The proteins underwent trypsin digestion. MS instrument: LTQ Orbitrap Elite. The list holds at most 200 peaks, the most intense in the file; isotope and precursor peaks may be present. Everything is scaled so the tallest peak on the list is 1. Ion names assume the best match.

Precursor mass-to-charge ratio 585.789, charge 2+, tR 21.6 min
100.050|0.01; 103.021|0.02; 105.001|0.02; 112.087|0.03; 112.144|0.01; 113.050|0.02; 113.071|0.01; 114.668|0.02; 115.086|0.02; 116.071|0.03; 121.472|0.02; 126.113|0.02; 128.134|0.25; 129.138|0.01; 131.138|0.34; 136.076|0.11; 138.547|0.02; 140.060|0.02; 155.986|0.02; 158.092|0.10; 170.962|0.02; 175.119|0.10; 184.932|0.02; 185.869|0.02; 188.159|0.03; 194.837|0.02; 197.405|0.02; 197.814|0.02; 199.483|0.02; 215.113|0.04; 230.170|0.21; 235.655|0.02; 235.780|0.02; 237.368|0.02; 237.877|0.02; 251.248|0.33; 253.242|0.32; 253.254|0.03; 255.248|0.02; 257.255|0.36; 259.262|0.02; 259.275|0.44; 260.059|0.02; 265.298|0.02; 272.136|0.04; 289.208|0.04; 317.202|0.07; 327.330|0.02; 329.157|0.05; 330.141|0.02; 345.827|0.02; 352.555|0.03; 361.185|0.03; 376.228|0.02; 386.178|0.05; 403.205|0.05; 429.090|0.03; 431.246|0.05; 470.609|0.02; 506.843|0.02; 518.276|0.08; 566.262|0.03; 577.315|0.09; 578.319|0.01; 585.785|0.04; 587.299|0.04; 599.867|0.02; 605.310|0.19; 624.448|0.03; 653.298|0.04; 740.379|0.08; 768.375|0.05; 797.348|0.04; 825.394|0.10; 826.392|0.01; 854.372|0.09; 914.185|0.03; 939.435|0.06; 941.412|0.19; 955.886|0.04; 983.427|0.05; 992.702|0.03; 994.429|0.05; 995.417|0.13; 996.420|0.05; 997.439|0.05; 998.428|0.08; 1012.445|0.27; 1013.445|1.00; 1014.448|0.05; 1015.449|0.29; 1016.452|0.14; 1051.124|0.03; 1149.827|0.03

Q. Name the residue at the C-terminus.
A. Arginine, i.e. R.

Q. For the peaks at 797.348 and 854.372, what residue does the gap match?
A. They sit 57.024 apart, and that matches glycine (G) (residue mass 57.021).

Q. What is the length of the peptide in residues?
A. Number of residues: 11.

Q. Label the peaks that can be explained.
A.
immonium R-NH3 112.09
tag reporter 128.13
tag reporter 129.14
tag reporter 131.14
immonium Y 136.08
y1-NH3 158.09
y1 175.12
y2-NH3 215.11
tag ion 230.17
y3-NH3 272.14
a1 289.21
b1 317.20
y4-NH3 329.16
y5-NH3 386.18
y5 403.21
b3 431.25
b4 518.28
y6 566.26
a5 577.32
a5 13C 578.32
precursor²⁺ 585.79
b5 605.31
y7 653.30
a6 740.38
b6 768.38
y9 797.35
b7 825.39
b7 13C 826.39
y10 854.37
b9 939.44

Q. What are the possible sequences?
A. [+229.1629]-SGGSSYGGGGR (confident, 99%)

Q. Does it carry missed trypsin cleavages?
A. No missed cleavages.

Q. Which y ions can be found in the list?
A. y1, y5, y6, y7, y9 and y10.

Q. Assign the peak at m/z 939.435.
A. The identity of the m/z 939.435 peak is b9: the first 9 residues (SGGSSYGGG), charge 1+.

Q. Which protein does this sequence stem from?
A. Heterogeneous nuclear ribonucleoprotein U-like protein 1 (MGAL_10B089237, A0A8B6GMB0), residues 696 to 706.